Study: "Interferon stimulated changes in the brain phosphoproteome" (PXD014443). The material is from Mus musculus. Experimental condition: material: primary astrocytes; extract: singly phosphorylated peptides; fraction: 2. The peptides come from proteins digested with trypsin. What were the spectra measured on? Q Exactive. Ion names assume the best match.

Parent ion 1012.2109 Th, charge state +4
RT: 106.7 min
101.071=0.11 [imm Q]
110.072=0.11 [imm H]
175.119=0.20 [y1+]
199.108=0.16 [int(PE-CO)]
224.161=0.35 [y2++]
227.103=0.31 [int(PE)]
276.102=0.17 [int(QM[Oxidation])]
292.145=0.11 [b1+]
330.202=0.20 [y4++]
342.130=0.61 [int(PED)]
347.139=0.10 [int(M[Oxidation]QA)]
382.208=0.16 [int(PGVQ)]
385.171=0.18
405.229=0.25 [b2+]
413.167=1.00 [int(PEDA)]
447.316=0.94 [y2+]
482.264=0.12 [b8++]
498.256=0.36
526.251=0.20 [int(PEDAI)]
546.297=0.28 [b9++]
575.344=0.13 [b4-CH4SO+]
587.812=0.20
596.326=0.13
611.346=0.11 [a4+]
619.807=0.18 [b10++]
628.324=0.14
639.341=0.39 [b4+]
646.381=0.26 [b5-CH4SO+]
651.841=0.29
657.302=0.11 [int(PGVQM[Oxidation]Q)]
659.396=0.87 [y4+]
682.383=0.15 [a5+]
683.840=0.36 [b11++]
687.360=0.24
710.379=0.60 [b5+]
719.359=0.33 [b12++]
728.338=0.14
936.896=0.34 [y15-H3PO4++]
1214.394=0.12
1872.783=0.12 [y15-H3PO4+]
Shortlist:
1. [iTRAQ4plex]-M[Oxidation]LPHAPGVQM[Oxidation]QAIPEDAIPEES[Phospho]GDEDEEDPDK[iTRAQ4plex]R | good, 90%
PTMs: an iTRAQ 4-plex tag on the N-terminus, oxidation on M1, oxidation on M10, phosphorylation on S22 and an iTRAQ 4-plex tag on K32 | Monoisotopic mass: 4044.7850 Da | Error: +7.3 ppm | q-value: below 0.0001 | Neutral mass: 4044.814 Da | Residues the ladder does not order: P3-H4, P6-V8, I13-D29, P30-D31